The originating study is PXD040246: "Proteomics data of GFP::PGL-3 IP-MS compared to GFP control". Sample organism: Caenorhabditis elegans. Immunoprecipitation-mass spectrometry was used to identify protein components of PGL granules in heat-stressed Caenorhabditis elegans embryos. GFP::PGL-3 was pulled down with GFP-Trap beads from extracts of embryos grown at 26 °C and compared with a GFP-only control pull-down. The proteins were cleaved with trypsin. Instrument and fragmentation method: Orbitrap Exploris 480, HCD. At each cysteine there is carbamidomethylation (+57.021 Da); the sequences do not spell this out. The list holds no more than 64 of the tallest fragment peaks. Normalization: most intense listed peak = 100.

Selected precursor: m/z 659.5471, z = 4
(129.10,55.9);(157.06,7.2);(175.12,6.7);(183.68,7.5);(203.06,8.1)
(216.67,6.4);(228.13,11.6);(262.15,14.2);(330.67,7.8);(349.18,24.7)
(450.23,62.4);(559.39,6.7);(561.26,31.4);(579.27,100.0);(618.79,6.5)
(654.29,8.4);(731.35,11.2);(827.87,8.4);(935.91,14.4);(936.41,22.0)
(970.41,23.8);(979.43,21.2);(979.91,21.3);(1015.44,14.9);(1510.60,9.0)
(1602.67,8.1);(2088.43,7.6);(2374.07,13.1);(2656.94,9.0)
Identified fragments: y1 175.12 | y2 262.15 | y3 349.18 | y4 450.23 | y5 579.27 | b2 203.06 | b9 1015.44 | b14++ 827.87 | b16++ 935.91 | b17++ 979.43 | b21 2374.07 | y5-H2O 561.26 | y6-H2O++ 330.67 | b17-H2O++ 970.41 | b16++ M+1 936.41
Sequence: SDVKPEDEDIIHM(ox)ETDSVETSSR
P(correct): 0.90
Other contenders: n/a
Mods: oxidation on M13; Formula: C106H171N29O47S; Theoretical neutral mass: 2634.1603 Da; Error: -0.4 ppm; Share of listed intensity explained: 68%; Bond coverage: 10 of 22; Organism: Caenorhabditis elegans; Measured neutral mass: 2634.159 Da